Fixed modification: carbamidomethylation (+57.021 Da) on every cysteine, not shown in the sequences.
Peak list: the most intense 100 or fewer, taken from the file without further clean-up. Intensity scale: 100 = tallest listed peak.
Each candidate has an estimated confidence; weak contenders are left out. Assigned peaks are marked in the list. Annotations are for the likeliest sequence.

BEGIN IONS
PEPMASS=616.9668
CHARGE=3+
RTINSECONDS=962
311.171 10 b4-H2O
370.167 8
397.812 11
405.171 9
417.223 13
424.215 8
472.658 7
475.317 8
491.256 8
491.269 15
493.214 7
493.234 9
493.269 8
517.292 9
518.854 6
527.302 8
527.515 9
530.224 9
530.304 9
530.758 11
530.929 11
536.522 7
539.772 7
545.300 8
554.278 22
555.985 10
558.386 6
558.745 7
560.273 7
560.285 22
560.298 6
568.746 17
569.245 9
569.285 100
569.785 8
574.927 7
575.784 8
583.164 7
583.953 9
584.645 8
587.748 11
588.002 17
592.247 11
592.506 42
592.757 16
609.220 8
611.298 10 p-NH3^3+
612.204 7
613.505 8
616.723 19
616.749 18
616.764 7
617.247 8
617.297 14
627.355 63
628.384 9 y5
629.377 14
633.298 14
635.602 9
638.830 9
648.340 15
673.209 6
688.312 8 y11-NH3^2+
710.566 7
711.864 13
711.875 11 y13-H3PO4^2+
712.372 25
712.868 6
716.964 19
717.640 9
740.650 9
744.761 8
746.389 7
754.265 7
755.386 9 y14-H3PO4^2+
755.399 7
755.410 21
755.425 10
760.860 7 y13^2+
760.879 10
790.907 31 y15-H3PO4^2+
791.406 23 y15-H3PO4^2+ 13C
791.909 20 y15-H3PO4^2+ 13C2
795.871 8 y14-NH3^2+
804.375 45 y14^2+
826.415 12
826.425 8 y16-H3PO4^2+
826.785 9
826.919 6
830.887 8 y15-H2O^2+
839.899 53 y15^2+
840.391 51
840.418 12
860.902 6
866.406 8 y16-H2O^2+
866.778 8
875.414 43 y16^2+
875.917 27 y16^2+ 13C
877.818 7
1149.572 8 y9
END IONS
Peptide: VAASGAQDPEKS[Phospho]PDRLK
Probability: 90%
Theoretical neutral mass: 1847.8779 Da; Precursor mass error: +0.4 ppm; Share of listed intensity explained: 25%; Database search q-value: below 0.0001; Protein match: Centrosome and spindle pole-associated protein 1 (CSPP1, Q1MSJ5); Organism: Homo sapiens

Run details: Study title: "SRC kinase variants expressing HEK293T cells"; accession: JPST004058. The sample originates from Homo sapiens. Digestion protease: trypsin.